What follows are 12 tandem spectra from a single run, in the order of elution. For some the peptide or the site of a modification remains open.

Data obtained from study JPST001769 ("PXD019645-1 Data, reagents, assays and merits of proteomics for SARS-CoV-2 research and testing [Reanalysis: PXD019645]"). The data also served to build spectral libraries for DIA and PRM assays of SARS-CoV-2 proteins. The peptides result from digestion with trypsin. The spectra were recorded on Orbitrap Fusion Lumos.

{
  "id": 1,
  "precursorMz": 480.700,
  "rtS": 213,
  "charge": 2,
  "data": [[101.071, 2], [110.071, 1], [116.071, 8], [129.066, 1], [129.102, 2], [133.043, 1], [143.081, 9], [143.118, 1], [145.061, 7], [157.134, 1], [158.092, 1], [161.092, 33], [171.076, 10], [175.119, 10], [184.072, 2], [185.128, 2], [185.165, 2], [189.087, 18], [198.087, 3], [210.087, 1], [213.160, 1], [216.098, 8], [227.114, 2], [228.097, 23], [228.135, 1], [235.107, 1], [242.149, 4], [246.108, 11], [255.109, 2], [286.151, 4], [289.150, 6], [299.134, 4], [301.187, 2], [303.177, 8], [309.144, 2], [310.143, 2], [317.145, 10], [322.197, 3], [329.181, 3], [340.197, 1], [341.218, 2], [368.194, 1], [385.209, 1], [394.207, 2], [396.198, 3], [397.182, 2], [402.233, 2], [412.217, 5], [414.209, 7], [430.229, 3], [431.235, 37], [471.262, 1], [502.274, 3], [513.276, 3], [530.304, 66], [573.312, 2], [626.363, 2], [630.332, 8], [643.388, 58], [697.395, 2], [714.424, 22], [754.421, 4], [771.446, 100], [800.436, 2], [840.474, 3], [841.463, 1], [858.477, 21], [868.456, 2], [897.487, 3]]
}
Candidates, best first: unknown
Observed mass: 959.385 Da

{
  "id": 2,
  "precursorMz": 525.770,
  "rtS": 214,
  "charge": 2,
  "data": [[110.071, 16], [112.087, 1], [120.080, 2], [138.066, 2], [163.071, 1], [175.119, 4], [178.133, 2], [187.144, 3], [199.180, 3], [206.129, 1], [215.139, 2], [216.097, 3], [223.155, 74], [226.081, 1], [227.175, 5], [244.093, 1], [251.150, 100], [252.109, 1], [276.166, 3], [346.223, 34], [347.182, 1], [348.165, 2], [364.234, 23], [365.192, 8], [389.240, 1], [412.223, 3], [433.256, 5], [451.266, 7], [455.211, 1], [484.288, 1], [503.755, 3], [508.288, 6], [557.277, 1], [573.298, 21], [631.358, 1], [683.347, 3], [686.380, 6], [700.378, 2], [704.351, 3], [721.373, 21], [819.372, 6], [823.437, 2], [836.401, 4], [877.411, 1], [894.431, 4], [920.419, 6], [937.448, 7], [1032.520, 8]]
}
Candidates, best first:
1. ITDFENRR - 85%
Calculated mass: 1049.5254 Da
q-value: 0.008
Observed mass: 1049.525 Da
Explained peaks: 721.373 -> y5; 937.448 -> y7; 920.419 -> y7-NH3; 819.372 -> y6-NH3; 175.119 -> y1; 836.401 -> y6; 187.144 -> a2; 704.351 -> y5-NH3; 215.139 -> b2; 120.080 -> Imm-F; 112.087 -> Imm-R-NH3; 557.277 -> y4-NH3
Likely interfering peptide: INHLPAETR/2 at m/z 525.79, with 276.166 -> y2; 365.192 -> b3; 573.298 -> y5; 686.380 -> y6; 823.437 -> y7

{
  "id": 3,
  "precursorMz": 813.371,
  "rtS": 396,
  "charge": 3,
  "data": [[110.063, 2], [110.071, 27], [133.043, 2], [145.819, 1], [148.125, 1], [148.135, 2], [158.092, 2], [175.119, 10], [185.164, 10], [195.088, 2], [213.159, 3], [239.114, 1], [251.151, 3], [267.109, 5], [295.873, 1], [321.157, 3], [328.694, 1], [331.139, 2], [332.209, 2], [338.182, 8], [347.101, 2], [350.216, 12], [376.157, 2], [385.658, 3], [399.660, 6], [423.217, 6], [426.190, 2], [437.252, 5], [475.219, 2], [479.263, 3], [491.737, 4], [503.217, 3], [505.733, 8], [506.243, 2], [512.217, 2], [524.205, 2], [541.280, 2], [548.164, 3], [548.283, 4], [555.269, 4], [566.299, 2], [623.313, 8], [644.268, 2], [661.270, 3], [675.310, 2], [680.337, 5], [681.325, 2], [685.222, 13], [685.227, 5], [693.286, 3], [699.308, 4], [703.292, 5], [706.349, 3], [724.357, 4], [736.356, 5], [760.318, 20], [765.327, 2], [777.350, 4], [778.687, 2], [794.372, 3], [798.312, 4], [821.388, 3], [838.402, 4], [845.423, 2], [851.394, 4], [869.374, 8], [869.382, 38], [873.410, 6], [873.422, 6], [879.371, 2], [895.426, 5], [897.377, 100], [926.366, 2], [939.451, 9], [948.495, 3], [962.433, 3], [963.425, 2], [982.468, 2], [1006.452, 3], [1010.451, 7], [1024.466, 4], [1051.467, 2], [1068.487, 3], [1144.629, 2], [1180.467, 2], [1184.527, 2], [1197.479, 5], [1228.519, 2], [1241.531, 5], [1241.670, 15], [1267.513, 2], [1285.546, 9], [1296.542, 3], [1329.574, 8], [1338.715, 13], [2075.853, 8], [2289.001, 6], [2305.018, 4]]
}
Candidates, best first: no peptide assigned
Observed mass: 2437.091 Da

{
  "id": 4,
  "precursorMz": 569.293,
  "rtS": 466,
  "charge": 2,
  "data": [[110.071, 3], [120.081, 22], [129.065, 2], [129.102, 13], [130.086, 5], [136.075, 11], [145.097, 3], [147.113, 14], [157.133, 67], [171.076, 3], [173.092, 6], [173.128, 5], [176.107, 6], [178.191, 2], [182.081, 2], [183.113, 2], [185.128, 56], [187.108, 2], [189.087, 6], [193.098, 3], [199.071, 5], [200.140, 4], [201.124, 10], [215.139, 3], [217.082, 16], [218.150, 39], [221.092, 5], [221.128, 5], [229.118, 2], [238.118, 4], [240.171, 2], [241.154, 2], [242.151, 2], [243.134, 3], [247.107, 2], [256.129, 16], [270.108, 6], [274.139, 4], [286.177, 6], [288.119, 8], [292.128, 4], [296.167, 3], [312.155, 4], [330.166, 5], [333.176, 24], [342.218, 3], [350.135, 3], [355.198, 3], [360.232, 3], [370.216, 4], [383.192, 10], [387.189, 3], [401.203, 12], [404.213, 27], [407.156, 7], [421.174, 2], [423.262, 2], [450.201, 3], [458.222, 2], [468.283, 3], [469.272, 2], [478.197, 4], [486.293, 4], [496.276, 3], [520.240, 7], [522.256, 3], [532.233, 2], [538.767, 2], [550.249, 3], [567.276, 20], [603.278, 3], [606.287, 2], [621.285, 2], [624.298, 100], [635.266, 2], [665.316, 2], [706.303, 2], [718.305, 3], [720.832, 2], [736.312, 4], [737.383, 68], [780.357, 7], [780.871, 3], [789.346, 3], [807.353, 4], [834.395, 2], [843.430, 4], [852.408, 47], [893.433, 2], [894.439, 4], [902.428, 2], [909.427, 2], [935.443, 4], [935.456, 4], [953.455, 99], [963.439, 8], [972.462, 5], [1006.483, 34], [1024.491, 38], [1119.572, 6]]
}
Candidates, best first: none found
Observed mass: 1136.571 Da

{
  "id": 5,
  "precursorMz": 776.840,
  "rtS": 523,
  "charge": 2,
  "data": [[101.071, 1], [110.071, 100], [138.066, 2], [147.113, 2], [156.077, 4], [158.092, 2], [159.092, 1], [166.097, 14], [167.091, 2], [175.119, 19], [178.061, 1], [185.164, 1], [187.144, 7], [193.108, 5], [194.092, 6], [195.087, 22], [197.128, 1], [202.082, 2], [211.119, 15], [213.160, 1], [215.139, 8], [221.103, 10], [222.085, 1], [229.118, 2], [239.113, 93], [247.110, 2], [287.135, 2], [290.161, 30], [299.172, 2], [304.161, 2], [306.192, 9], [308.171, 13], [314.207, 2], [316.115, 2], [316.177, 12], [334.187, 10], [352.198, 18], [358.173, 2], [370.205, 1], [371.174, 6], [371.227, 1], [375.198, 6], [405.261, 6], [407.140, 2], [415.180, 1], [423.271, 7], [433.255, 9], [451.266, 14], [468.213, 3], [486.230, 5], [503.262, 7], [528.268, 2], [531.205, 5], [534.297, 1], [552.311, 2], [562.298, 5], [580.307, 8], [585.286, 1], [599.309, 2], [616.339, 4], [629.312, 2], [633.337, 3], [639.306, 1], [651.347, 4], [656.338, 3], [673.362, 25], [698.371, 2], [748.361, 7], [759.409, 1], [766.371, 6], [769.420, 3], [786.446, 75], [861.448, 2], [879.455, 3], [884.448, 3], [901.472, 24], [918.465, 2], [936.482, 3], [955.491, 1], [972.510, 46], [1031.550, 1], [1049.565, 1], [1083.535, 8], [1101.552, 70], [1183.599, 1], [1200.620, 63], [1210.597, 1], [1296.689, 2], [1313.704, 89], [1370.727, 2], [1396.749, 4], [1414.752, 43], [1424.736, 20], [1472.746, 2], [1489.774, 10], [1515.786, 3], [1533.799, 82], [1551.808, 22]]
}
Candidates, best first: unidentified
Observed mass: 1551.665 Da

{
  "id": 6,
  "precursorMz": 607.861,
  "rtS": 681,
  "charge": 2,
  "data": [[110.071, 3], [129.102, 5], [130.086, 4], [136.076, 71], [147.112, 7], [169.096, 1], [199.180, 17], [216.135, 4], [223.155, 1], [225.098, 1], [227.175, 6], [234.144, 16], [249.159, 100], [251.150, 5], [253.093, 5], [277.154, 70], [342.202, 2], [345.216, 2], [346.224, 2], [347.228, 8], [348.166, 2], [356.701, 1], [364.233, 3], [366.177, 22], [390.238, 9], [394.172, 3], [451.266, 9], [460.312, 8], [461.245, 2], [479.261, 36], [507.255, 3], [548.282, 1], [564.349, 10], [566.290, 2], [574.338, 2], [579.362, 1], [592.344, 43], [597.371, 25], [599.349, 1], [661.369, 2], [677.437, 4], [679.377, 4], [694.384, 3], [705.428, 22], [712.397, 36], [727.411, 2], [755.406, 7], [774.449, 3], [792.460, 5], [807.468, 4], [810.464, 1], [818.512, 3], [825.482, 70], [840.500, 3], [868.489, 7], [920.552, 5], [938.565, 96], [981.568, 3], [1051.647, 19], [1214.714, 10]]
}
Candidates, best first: no confident match
Observed mass: 1213.707 Da

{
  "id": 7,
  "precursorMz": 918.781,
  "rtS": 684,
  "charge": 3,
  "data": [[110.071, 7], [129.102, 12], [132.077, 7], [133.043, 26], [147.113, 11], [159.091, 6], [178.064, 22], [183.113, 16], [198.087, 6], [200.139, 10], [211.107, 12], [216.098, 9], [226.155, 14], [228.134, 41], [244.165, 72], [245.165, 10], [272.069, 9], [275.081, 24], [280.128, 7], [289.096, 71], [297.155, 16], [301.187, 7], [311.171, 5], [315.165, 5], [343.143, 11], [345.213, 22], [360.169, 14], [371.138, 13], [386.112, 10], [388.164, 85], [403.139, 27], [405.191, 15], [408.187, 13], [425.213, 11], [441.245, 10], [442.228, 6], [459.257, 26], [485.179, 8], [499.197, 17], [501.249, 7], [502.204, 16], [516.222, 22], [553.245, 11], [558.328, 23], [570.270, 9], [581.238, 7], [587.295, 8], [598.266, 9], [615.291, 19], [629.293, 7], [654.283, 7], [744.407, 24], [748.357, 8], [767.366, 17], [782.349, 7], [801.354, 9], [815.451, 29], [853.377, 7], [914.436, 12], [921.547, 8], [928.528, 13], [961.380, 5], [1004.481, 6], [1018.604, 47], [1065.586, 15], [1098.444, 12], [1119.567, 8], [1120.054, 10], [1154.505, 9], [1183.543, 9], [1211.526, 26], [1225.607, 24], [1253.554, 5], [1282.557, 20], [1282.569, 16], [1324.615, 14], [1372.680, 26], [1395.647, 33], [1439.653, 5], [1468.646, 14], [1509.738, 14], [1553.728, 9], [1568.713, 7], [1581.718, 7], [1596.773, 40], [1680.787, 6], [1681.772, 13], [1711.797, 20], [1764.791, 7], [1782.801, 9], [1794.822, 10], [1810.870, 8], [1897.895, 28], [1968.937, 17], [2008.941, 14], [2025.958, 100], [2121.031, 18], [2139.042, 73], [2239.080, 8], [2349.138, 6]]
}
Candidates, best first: unassigned
Observed mass: 2753.321 Da

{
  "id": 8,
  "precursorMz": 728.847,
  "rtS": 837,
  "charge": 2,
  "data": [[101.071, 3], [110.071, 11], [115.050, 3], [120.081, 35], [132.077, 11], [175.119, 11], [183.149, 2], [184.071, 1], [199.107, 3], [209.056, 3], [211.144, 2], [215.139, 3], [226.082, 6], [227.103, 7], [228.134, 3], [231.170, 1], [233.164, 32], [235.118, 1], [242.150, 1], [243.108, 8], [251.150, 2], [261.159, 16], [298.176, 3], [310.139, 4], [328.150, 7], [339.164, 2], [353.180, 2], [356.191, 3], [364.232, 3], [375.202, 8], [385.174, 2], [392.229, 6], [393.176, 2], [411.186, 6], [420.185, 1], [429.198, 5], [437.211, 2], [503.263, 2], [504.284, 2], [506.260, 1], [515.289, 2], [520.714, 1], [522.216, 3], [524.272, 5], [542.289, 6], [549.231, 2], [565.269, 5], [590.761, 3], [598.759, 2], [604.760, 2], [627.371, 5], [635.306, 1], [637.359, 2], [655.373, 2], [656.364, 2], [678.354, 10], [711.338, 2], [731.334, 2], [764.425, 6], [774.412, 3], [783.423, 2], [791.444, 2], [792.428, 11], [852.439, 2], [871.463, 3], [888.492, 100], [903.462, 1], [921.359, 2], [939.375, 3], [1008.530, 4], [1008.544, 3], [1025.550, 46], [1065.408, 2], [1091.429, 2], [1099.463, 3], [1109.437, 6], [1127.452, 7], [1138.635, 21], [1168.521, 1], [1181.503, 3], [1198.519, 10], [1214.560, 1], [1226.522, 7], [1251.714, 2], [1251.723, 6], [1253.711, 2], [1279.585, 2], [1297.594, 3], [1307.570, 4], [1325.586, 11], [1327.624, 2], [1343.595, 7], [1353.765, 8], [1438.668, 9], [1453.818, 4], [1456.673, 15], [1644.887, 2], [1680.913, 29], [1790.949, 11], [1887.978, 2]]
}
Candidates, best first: no confident match
Observed mass: 1455.679 Da
Several fragments fit a peptide of similar m/z: FLNQPETTLLHPIIQFDR/3 at m/z 728.06, with 175.119 -> y1; 261.159 -> b2; 375.202 -> b3; 437.211 -> y3; 503.263 -> b4; 565.269 -> y4; 678.354 -> y5; 791.444 -> y6; 888.492 -> y7; 1025.550 -> y8; 1138.635 -> y9; 1251.723 -> y10; 1453.818 -> y12

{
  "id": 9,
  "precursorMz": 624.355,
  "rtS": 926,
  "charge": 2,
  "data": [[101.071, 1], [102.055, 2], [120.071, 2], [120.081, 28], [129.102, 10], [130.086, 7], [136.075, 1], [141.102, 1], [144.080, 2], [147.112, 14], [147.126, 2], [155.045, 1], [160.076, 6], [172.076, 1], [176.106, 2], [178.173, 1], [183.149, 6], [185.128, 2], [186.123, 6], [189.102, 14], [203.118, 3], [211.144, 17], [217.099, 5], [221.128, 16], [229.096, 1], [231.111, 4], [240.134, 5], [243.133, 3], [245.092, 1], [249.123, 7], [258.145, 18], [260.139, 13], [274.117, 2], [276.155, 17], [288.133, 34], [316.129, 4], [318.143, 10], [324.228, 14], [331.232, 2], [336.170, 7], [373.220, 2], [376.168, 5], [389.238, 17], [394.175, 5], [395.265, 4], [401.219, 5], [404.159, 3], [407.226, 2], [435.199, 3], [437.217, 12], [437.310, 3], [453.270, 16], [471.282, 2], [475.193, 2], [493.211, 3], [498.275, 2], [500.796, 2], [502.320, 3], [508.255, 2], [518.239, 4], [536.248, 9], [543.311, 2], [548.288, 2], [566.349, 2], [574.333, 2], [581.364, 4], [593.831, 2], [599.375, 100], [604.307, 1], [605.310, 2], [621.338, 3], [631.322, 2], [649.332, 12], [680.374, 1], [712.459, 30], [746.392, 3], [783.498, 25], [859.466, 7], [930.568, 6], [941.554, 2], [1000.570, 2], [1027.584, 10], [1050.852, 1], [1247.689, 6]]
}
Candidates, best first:
1. KEC(cam)SIKILEK - 75%
Observed mass: 1246.695 Da
Explained peaks: 258.145 -> b2; 389.238 -> y3; 276.155 -> y2; 147.112 -> y1; 129.102 -> y1-H2O; 130.086 -> y1-NH3; 859.466 -> b7; 240.134 -> b2-H2O; 746.392 -> b6; 502.320 -> y4; 102.055 -> Imm-E

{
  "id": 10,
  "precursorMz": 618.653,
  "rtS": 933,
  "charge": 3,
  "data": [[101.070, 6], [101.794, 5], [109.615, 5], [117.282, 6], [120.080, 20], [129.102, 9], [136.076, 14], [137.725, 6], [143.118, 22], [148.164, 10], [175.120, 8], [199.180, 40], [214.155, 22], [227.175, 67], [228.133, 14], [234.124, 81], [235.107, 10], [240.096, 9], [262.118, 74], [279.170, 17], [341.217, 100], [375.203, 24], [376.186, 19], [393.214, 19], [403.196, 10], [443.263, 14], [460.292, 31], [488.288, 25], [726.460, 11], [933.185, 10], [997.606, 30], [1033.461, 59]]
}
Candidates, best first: unknown
Observed mass: 1852.937 Da

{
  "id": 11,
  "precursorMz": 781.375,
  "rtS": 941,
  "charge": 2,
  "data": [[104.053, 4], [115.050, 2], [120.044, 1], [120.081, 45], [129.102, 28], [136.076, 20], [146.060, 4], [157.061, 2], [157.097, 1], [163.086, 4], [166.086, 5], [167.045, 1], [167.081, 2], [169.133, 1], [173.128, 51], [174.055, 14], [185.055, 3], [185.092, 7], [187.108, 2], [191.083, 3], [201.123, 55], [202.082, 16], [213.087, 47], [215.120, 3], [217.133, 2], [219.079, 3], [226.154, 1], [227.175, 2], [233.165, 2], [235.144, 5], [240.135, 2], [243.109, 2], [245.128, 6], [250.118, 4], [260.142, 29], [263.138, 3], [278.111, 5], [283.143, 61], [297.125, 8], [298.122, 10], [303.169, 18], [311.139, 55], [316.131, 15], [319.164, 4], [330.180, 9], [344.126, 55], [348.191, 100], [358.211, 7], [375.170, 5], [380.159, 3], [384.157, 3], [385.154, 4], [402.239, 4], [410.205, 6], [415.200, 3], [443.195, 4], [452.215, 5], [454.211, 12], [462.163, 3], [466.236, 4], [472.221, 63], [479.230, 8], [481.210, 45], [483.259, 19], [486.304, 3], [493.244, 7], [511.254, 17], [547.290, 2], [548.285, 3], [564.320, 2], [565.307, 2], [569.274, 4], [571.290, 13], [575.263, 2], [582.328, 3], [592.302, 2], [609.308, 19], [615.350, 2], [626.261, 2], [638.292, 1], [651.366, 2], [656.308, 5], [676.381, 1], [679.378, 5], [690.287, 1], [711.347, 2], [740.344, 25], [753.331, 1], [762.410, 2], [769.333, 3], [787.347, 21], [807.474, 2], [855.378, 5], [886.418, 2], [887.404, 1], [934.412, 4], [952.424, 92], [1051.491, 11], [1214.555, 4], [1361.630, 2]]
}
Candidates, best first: unassigned
Observed mass: 1560.735 Da

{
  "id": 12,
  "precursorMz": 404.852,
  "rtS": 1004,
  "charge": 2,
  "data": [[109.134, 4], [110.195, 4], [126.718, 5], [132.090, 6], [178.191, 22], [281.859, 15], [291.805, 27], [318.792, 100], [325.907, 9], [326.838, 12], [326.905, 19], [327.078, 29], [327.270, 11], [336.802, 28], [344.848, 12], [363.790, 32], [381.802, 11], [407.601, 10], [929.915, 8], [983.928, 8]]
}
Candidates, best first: no reliable match
Observed mass: 807.689 Da